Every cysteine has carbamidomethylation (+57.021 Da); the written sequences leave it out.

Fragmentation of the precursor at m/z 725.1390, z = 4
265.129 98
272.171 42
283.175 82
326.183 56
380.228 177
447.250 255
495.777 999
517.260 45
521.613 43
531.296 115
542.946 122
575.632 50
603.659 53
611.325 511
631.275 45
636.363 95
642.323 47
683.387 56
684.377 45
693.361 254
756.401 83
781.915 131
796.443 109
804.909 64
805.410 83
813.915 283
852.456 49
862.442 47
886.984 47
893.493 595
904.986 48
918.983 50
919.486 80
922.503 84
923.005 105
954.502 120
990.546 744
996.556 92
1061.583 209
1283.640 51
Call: GTGKPSRPSKPTVAM(ox)DPIAPPGKPQNPR (confidence 0.90)
Calculated mass: 2896.5341 Da; Precursor mass error: -2.5 ppm; Bonds covered: 11 of 27; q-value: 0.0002; Protein: Titin (Ttn, A2ASS6); Taxon: Mus musculus
Peak assignments:
| m/z | ion |
|---|---|
| 272.17 | y2 |
| 611.33 | y5 |
| 796.44 | y7 |
| 893.49 | y8 |
| 447.25 | y8++ |
| 990.55 | y9 |
| 495.78 | y9++ |
| 1061.58 | y10 |
| 531.30 | y10++ |
| 636.36 | y12++ |
| 684.38 | b7 |
| 996.56 | b10 |
| 756.40 | b15++ |
| 813.92 | b16++ |
| 542.95 | b16+++ |
| 862.44 | b17++ |
| 918.98 | b18++ |
| 954.50 | b19++ |
| 326.18 | b4-H2O |
| 804.91 | b16-H2O++ |
| 283.18 | internal-GKP |
| 380.23 | internal-PPGK |
| 631.28 | internal-PTVAM(ox)D |
| 805.41 | b16-H2O++ M+1 |
| 919.49 | b18++ M+1 |

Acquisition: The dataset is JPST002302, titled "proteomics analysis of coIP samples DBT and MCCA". The specimen is from Mus musculus. The sample: genotype: wild type; treatment: anti-MCCA antibody pull-down. The proteins had been digested by trypsin. Which instrument and fragmentation? Q Exactive and HCD.